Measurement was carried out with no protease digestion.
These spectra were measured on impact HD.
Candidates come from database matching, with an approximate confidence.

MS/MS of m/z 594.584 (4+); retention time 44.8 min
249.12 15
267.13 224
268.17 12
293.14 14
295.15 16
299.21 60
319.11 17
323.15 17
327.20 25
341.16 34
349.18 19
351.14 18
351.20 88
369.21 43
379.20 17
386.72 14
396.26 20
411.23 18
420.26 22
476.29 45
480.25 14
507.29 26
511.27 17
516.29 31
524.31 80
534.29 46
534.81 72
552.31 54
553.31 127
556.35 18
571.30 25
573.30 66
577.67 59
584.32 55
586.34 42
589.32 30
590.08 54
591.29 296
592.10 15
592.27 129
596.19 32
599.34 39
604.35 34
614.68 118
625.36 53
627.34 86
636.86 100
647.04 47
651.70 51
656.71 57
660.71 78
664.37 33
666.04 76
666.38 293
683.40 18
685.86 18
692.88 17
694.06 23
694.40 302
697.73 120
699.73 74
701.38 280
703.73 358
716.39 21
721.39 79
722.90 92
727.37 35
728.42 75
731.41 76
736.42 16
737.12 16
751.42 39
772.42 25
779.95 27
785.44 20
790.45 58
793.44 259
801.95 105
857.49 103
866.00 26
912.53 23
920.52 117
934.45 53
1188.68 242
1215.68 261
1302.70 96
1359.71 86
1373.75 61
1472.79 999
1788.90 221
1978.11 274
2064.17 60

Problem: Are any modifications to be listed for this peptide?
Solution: No, none.

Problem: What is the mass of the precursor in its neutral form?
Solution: The value is 2374.307 Da, the product of (m/z − 1.00728) and 4.

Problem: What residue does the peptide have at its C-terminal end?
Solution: F = phenylalanine.

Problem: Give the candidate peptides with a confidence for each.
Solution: LGGVKVERQTFGEAIKQPGITF (prob. 99%)

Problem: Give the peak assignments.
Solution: b14 (1472.79) | b20(3+) (703.73) | b7-17 (666.38) | b13(2+) (701.38) | b19-18 (1978.11) | b11 (1215.68) | b15(2+) (793.44) | y2 (267.13) | b17(3+) (614.68) | b16(2+) (857.49) | b12(2+) (636.86) | b19(3+) (666.04) | b10(2+) (534.81) | a4 (299.21) | y7 (790.45) | prec-18(4+) (590.08) | y10(2+) (552.31) | b18(3+) (647.04) | y5 (534.29) | internal-PGIT (369.21) | b11-18(2+) (599.34) | y5-18 (516.29) | b4 (327.20) | b8(2+) (420.26) | b7 (683.40) | b13-17(2+) (692.88) | y2-18 (249.12) | y7-18(2+) (386.72) | internal-PGI (268.17)